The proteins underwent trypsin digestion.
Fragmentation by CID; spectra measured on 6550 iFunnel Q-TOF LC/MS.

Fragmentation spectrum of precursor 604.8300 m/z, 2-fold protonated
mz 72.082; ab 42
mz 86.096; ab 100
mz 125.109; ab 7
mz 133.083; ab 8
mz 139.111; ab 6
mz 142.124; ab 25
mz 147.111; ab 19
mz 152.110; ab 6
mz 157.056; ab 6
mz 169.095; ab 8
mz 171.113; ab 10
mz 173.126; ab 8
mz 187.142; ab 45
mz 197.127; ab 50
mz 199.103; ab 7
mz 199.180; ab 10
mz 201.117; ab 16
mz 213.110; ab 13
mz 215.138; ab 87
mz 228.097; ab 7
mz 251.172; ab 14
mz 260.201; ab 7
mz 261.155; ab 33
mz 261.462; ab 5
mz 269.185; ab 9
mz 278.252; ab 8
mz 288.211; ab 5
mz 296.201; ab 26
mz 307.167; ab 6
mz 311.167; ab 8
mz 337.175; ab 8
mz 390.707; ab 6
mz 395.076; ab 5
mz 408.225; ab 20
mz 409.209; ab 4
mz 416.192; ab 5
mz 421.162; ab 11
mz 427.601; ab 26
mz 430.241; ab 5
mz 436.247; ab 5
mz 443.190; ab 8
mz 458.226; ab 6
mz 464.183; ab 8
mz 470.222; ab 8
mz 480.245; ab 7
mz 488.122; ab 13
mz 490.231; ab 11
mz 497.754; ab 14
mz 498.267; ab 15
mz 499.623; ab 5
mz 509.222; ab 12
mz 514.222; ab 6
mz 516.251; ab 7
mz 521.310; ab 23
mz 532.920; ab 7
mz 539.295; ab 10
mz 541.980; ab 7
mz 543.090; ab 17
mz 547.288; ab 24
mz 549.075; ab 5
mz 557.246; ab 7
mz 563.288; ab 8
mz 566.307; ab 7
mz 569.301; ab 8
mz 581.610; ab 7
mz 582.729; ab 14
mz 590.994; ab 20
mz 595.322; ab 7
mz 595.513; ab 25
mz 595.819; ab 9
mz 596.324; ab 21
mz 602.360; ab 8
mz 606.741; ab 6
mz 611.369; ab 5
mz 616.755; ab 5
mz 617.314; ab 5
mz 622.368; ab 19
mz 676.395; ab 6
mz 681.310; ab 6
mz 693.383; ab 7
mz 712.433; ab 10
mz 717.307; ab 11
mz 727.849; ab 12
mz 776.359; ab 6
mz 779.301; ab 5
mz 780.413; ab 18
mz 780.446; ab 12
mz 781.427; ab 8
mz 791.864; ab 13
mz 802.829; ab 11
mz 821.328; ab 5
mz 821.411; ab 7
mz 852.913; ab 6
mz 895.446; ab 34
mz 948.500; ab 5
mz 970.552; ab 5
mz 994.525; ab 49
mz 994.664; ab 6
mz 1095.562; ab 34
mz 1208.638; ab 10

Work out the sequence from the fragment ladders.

The 2+ precursor ion, m/z 604.8300, has neutral mass 1207.645 Da.

The y ladder begins at 19.018 (water plus a proton) and is read from the C-terminus:
y1 147.111: +128.093 = K
y2 261.155: +114.044 = N
y3 408.225: +147.070 = F
y4 521.310: +113.085 = L/I
y6 693.383: +172.073 = a gap (could be A + T, in either order)
y7 780.413: +87.030 = S
y8 895.446: +115.033 = D
y9 994.525: +99.079 = V
y10 1095.562: +101.037 = T
Remainder from the last y ion to MH+: 113.09 = L/I

In the b series, reading runs from the N-terminus and begins at a proton (1.007):
b2 215.138: +214.131 = a gap (could be L/I + T, in either order)
b? 948.500: +733.362 = residues left unassigned
Remaining mass between the last b ion and MH+ - H2O: 242.14 = a gap (could be E + L/I, or K + N, in either order)

Reading, N- to C-terminus: LTVDS{172.073}LFNK (unresolved stretches are given as masses). L is written for L/I.

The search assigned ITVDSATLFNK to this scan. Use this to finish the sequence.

172.073 Da is AT, whose residues add up to 172.085.
The peptide's calculated mass is 1207.645 Da.

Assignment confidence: very strong
Ion assignments: 72.082 V immonium | 86.096 L/I immonium | 147.111 y(1) | 187.142 a(2) | 197.127 b(2)-H2O | 215.138 b(2) | 261.155 y(2) | 296.201 b(3)-H2O | 408.225 y(3) | 497.754 y(9)^2 | 521.310 y(4) | 569.301 b(6)-H2O | 595.819 prec-H2O^2 | 596.324 prec-NH3^2 | 693.383 y(6) | 780.413 y(7) | 895.446 y(8) | 948.500 b(9) | 994.525 y(9) | 1095.562 y(10) | 1208.638 prec